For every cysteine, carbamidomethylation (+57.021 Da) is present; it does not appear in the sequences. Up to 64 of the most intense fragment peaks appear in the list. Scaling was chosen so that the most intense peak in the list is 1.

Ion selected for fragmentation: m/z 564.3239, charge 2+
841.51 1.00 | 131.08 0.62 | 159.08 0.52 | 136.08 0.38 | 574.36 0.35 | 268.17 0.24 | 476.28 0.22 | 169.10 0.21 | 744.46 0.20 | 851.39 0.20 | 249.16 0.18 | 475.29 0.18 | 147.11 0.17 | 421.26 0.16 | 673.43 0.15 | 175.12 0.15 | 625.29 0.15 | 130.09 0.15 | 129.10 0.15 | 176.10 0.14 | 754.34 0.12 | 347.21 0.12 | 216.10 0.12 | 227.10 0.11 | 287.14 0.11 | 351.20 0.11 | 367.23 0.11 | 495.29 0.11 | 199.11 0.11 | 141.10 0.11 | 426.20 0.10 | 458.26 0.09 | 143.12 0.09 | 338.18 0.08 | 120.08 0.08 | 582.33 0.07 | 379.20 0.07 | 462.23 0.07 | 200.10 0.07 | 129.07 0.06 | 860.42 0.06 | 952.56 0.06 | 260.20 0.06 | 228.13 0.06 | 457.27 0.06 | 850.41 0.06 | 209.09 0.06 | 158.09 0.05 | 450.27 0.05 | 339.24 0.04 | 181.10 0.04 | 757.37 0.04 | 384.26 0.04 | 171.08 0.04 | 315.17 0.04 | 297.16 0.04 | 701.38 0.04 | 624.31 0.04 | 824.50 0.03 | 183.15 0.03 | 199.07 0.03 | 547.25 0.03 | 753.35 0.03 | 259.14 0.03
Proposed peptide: SAQPAVVQSLK, 0.99
Modified residues: none | Elemental formula: C49H86N14O16 | Theoretical neutral mass: 1126.6346 Da | Precursor error: -1.2 ppm | Explained intensity: 64% | Cleavages seen: 8 of 10 | Protein's organism: Cupriavidus metallidurans | Neutral mass: 1126.633 Da | Order not fixed by the main ion series: S1-A2, Q8-S9
Peak labels: y(8) at 841.51; a(2) at 131.08; b(2) at 159.08; y(5) at 574.36; internal PAV at 268.17; y(9)-H2O^2 at 476.28; internal PA at 169.10; y(7) at 744.46; y(4) at 475.29; y(1) at 147.11; y(8)^2 at 421.26; y(6) at 673.43; y(1)-NH3 at 130.09; y(1)-H2O at 129.10; internal QS at 216.10; b(3) at 287.14; internal PAVV at 367.23; internal PAVVQ at 495.29; internal PA-CO at 141.10; y(4)-NH3 at 458.26; internal PAVVQS at 582.33; internal AQ at 200.10; y(2) at 260.20; internal VQ at 228.13; y(4)-H2O at 457.27; internal VQS at 315.17; internal AQP at 297.16; y(8)-NH3 at 824.50; a(3) at 259.14

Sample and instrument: The origin of the sample is Cupriavidus metallidurans CH34. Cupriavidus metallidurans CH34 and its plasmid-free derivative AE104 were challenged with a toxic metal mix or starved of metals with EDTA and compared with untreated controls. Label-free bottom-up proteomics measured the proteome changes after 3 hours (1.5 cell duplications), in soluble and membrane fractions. Experimental condition: medium: Tris-buffered mineral salt medium with sodium gluconate. Digestion of the proteins employed trypsin. Tandem mass spectra were obtained on Orbitrap Exploris 480 by means of HCD fragmentation.